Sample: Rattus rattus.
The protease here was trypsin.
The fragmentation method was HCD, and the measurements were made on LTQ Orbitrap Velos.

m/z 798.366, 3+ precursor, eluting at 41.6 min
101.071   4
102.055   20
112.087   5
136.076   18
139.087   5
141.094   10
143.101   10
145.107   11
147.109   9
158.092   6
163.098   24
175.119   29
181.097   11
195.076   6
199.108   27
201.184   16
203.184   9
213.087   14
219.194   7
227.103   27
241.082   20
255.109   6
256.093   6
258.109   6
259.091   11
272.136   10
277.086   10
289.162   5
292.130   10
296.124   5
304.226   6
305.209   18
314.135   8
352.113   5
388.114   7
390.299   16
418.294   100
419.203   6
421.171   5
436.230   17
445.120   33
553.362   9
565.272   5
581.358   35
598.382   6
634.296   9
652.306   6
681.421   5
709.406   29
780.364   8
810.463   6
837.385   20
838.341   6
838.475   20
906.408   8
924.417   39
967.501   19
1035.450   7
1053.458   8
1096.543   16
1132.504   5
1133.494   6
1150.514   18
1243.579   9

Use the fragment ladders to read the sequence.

The precursor ion at m/z 798.366 carries charge 3+, so its neutral mass is 2392.076 Da.

y series, C-terminal end first, starting from the mass of water plus a proton (19.018):
y1 175.119: +156.101 = R
y2 289.162: +114.043 = N
y3 436.230: +147.068 = F
y4 565.272: +129.042 = E
y5 652.306: +87.034 = S
y? 780.364: +128.058 = a gap (could be Q, or A + G, in either order)
y? 837.385: +57.021 = G
y? 924.417: +87.032 = S
y? 1053.458: +129.041 = E
y? 1150.514: +97.056 = P
Subtract the last y ion from the whole peptide (MH+): 1242.57 = a gap, not read here

b ions read from the N-terminal end; the starting point is a proton (1.007):
b1 418.294: +417.287 = L/I with the terminal +304.21
b2 581.358: +163.064 = Y
b? 967.501: +386.143 = a gap, not read here
b? 1096.543: +129.042 = E
b? 1243.579: +147.036 = M(+15.99)

Result: (itraq8)-LY{386.143}EM(ox)PESG{128.058}SEFNR, incomplete where a mass is shown. Any L could be I.

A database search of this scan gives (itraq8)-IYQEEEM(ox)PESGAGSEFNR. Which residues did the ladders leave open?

386.143 Da is QEE, whose residues add up to 386.144.
128.058 Da is AG, whose residues add up to 128.059.
The peptide's calculated mass is 2392.080 Da.

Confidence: almost certain, 99%
Labelled peaks: 175.119 y1, 289.162 y2, 436.230 y3, 565.272 y4, 652.306 y5, 780.364 y7, 837.385 y8, 924.417 y9, 1053.458 y10, 1150.514 y11, 418.294 b1, 581.358 b2, 967.501 b5, 1096.543 b6, 1243.579 b7, 158.092 y1-NH3, 272.136 y2-NH3, 634.296 y5-H2O, 906.408 y9-H2O, 1035.450 y10-H2O, 1132.504 y11-H2O, 1133.494 y11-NH3, 390.299 a1, 553.362 a2, 681.421 a3, 199.108 int PE-CO, 227.103 int PE, 241.082 int EE-H2O, 258.109 int QE, 259.091 int EE, 277.086 int EM(ox), 292.130 int YQ, 296.124 int PES-H2O, 314.135 int PES, 421.171 int YQE, 101.071 imm Q, 102.055 imm E, 112.087 imm R-NH3, 136.076 imm Y, 305.209 whole tag